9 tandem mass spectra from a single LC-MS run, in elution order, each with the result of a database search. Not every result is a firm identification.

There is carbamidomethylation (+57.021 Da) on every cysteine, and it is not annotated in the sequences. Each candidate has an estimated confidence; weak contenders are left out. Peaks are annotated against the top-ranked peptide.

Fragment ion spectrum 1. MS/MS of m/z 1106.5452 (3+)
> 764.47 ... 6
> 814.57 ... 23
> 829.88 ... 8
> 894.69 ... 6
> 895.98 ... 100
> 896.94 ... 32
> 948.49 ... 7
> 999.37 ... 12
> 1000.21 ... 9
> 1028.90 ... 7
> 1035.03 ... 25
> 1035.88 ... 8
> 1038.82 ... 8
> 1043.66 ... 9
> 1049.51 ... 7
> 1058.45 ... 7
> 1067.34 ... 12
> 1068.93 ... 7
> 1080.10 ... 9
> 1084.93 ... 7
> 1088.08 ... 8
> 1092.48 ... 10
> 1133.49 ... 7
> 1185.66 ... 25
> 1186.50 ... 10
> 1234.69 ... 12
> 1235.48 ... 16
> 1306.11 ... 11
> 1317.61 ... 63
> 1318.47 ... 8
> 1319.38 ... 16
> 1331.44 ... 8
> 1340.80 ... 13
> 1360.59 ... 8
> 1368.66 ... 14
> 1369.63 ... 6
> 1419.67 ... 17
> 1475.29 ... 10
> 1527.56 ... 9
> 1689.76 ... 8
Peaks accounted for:
m/z 1234.69: y(10)
m/z 814.57: y(14)++
m/z 1092.48: y(20)++
m/z 1185.66: y(21)++
m/z 1235.48: y(22)++
m/z 1368.66: y(25)++
m/z 1419.67: y(26)++
m/z 1035.03: y(28)+++
m/z 1133.49: b(10)
m/z 1689.76: b(16)
m/z 1317.61: b(24)++
Peptide call: VDHQTGPIVWGEPGTN[Deamidated]GQHAFYQLIHQGTK at M+1 - probable
Elemental formula: C149H218N42O45
Theoretical neutral mass: 3315.6061 Da
Measured neutral mass: 3316.614 Da (M+1 peak)

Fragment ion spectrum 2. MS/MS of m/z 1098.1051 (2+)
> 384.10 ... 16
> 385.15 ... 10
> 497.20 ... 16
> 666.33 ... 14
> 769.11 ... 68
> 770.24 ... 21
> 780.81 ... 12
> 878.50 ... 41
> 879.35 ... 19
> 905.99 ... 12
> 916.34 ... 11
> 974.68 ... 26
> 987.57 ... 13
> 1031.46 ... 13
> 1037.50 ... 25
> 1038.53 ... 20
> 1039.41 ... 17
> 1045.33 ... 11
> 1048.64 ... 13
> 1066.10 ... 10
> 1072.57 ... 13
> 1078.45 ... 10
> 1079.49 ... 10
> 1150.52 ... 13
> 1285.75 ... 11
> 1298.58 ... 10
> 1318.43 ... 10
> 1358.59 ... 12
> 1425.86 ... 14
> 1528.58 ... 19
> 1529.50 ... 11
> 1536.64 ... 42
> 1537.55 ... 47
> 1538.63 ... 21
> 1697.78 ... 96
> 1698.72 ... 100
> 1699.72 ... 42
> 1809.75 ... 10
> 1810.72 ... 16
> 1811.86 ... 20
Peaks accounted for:
m/z 385.15: y(3)
m/z 666.33: y(6)
m/z 1037.50: y(10)
m/z 1150.52: y(11)
m/z 1697.78: y(16)
m/z 905.99: y(17)++
m/z 974.68: y(18)++
m/z 384.10: b(3)
m/z 497.20: b(4)
m/z 1528.58: b(14)
m/z 1809.75: b(17)
m/z 1038.53: y(10) isotope
m/z 1529.50: b(14) isotope
m/z 1698.72: y(16) isotope
Peptide call: VFHLPTTTFIGGQEPALPLR at M+1 - probable
Elemental formula: C103H160N26O27
Theoretical neutral mass: 2193.1946 Da
Measured neutral mass: 2194.196 Da (M+1 peak)

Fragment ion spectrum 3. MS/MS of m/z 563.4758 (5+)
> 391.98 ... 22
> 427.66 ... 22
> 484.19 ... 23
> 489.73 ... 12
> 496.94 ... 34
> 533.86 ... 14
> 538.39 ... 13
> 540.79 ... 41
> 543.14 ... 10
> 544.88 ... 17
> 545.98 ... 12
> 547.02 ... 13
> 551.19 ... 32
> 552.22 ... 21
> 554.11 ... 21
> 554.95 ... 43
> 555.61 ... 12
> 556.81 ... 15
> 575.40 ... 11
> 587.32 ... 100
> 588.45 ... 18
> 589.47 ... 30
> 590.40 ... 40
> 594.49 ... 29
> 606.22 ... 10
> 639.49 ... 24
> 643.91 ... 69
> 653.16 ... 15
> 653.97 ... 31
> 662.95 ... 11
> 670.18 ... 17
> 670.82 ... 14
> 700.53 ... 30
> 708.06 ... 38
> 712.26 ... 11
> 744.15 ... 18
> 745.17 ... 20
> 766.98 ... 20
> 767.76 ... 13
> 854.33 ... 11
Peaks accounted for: none
Peptide call: unknown
Measured neutral mass: 2812.343 Da

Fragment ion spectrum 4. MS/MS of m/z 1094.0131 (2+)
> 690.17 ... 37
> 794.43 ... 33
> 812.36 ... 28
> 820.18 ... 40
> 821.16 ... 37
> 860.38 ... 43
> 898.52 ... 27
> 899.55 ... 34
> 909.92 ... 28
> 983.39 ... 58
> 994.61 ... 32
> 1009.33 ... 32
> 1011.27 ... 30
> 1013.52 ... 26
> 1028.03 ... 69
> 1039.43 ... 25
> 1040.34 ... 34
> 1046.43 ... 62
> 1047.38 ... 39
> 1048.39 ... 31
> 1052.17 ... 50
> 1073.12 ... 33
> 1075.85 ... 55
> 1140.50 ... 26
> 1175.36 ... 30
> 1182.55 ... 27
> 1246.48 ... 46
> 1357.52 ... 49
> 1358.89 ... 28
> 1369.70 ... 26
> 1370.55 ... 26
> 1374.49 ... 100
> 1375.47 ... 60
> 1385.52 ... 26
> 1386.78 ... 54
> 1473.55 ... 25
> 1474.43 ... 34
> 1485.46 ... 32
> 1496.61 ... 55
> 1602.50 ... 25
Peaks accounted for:
m/z 690.17: y(6)
m/z 860.38: y(8)
m/z 1046.43: y(10)
m/z 1175.36: y(11)
m/z 1246.48: y(12)
m/z 1374.49: y(13)
m/z 1473.55: y(14)
m/z 812.36: b(7)
m/z 1011.27: b(9)
m/z 1140.50: b(10)
m/z 1496.61: b(14)
m/z 983.39: a(9)
m/z 1047.38: y(10) isotope
m/z 1375.47: y(13) isotope
Peptide call: N[Deamidated]DLQLQVQAEADGLADAEER at M+1 - probable; alternatively NDLQLQVQ[Deamidated]AEADGLADAEER at M+1 - unlikely
Elemental formula: C89H144N26O38
Theoretical neutral mass: 2185.0135 Da
Measured neutral mass: 2186.012 Da (M+1 peak)

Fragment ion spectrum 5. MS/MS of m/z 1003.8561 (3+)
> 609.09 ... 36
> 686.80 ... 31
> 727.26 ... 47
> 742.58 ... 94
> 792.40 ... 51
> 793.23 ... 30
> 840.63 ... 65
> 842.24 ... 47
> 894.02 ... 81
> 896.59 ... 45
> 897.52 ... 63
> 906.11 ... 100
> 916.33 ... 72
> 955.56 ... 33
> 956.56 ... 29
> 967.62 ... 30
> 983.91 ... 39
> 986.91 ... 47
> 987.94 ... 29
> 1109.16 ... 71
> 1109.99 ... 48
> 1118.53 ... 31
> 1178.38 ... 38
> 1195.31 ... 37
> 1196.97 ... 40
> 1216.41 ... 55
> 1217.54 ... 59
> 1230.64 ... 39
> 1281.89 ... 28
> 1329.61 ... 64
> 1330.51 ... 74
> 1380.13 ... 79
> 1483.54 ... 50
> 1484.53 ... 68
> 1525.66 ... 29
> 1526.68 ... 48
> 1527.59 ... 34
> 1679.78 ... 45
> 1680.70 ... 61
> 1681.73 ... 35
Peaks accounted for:
m/z 727.26: y(8)
m/z 842.24: y(9)
m/z 1483.54: y(15)
m/z 742.58: y(15)++
m/z 792.40: y(16)++
m/z 1679.78: y(17)
m/z 840.63: y(17)++
m/z 1109.16: y(22)++
m/z 1195.31: y(24)++
m/z 1230.64: y(25)++
m/z 1380.13: y(28)++
m/z 1118.53: b(11)
m/z 1217.54: b(12)
m/z 1330.51: b(13)
m/z 1526.68: b(15)
m/z 1527.59: b(15) isotope
Peptide call: HIADLAGN[Deamidated]PDLVLPVPAFNVIN[Deamidated]GGSHAGNK - likely
Measured neutral mass: 3008.546 Da

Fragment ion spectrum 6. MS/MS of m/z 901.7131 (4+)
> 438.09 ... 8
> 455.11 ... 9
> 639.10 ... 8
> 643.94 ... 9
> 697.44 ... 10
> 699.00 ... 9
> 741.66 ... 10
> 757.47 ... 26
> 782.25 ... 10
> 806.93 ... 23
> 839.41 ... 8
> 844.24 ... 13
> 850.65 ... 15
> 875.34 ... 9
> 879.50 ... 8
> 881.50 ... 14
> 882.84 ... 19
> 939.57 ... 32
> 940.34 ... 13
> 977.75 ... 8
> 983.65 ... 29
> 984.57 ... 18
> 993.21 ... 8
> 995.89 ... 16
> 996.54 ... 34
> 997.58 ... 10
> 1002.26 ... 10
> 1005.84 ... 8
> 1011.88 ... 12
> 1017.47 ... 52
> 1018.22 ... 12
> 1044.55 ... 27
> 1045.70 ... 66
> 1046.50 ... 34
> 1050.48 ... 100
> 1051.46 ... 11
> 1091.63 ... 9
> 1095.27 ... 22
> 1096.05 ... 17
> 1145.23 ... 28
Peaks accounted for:
m/z 639.10: y(11)++
m/z 939.57: y(16)++
m/z 995.89: y(17)++
m/z 1045.70: y(18)++
m/z 1095.27: y(19)++
m/z 983.65: y(26)+++
m/z 1017.47: y(27)+++
m/z 1050.48: y(28)+++
m/z 1145.23: y(31)+++
m/z 455.11: b(5)
m/z 806.93: b(16)++ or y(21)+++
Peptide call: AVGNIVTGTDEQTQVVLNCDVLSHFPNLLSHPK at M+1 - probable
Elemental formula: C157H252N44O51S
Theoretical neutral mass: 3601.8199 Da
Measured neutral mass: 3602.823 Da (M+1 peak)

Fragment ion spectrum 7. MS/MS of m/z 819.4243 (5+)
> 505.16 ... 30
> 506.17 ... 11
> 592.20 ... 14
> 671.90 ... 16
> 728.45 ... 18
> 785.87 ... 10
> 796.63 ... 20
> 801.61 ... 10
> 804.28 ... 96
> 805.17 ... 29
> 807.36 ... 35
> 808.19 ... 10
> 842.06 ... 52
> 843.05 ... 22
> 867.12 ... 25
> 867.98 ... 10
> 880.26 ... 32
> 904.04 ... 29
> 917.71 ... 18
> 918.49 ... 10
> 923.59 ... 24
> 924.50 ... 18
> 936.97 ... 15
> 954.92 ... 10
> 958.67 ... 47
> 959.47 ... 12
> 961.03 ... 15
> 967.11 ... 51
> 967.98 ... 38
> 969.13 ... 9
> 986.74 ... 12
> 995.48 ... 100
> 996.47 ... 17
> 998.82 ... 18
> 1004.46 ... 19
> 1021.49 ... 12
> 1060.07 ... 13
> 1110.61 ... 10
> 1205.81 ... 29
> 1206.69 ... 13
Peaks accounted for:
m/z 867.12: y(14)++
m/z 1205.81: y(21)++
m/z 804.28: y(21)+++
m/z 917.71: y(24)+++
m/z 1004.46: y(26)+++
m/z 671.90: b(12)++
m/z 728.45: b(13)++
m/z 842.06: b(15)++ or y(22)+++
m/z 880.26: y(23)+++ or b(8)-H2O
Peptide call: HLEGMSDQAIMELNLPTGIPIVYELDQNLKPTKPMR at M+1 - possible
Measured neutral mass: 4092.085 Da (M+1 peak)

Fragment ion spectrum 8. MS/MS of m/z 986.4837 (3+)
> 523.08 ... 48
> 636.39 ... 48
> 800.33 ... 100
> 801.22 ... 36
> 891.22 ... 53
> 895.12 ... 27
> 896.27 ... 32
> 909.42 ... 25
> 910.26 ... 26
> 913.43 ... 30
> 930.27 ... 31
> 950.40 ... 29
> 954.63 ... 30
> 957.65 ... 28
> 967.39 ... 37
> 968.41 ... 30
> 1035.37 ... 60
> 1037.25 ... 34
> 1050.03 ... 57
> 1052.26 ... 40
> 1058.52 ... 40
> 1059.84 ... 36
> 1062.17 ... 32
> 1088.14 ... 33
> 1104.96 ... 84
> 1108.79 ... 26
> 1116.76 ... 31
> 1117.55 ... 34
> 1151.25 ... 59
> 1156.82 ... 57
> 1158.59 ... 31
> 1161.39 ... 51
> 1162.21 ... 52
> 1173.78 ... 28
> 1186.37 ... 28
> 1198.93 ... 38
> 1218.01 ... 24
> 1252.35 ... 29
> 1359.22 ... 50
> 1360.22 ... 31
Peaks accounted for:
m/z 523.08: y(4)
m/z 636.39: y(5)
m/z 891.22: y(8)
m/z 1116.76: y(19)++
m/z 1104.96: b(19)++
m/z 1161.39: b(20)++
m/z 1218.01: b(21)++
m/z 1252.35: b(22)-H2O++
Peptide call: IQENIQVFDFQLSEEDMAAILSFNR - unlikely; alternatively MMIGRCNLAGKPVVCATQMLESM[Oxidation]ITK at M+2 - unlikely
More than one sequence is compatible with the scan.
Measured neutral mass: 2956.429 Da

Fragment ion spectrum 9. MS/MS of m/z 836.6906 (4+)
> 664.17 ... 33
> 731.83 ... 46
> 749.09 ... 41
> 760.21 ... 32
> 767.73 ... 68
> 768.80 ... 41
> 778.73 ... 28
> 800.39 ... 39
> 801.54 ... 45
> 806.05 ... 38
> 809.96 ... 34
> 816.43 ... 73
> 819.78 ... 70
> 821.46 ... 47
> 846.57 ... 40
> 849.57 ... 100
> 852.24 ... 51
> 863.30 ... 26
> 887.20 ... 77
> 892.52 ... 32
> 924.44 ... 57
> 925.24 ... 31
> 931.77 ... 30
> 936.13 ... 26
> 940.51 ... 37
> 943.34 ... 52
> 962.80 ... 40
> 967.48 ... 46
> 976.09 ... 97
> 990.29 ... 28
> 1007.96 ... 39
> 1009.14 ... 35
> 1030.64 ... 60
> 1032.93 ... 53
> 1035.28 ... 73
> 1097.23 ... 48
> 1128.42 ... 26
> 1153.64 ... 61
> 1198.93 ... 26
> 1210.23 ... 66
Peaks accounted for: none
Peptide call: no reliable match
Measured neutral mass: 3342.733 Da

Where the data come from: Protease for the digest: trypsin. The data were collected using CID fragmentation. Fragment m/z values are accurate only to about 0.5.